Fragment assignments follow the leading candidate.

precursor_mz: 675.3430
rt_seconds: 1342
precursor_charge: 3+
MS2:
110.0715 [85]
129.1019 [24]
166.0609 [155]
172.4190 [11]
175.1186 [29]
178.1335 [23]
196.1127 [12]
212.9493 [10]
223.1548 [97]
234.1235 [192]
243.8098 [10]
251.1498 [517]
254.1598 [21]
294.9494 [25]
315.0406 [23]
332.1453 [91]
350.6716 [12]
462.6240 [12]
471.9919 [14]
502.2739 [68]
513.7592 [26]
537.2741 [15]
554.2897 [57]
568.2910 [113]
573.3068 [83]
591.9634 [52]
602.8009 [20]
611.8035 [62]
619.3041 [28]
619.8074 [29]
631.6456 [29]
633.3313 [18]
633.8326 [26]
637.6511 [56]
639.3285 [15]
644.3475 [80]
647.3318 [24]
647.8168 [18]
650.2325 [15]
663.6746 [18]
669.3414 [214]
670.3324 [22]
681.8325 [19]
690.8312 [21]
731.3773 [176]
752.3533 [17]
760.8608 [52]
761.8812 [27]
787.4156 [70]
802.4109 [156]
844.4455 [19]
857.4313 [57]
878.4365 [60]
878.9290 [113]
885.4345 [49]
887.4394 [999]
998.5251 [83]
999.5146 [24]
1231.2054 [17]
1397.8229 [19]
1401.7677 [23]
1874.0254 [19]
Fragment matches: y19++ 887.4394 | b2 251.1498 | prec-H2O+++ 669.3414 | y8 731.3773 | y9 802.4109 | y19-NH3++ 878.9290 | b11++ 568.2910 | a2 223.1548 | imm. H 110.0715 | b10 998.5251 | y6 573.3068 | y7 644.3475 | b7 787.4156 | y5 502.2739 | b12++ 611.8035 | y19-H2O++ 878.4365 | y20+++ 637.6511 | y17++ 760.8608 | y19+++ 591.9634 | y14++ isotope 619.8074 | y1 175.1186 | y14++ 619.3041 | b16++ 761.8812 | y11++ 513.7592 | b13++ 647.3318 | int PR 254.1598 | b14++ 690.8312 | b12-H2O++ 602.8009 | b8 844.4455 | b14-H2O++ 681.8325 | y17-NH3++ 752.3533 | int PRPGE 537.2741
Leading candidate: LHPRPGEGPGHSASAAGAQAR (near certain, 99%)
Modifications: none
Chemical formula: C84H134N32O27
Calculated monoisotopic mass: 2023.0096 Da
Precursor mass error: -1.2 ppm
Intensity explained: 77%
Protein match: Zinc finger protein 219 (ZNF219, Q9P2Y4)
Position in protein: 452-472
Order not fixed by the main ion series: P3-R4, P5-E7, P9-G10, G17-A20

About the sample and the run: Source species: Homo sapiens. Peptides were fragmented with HCD.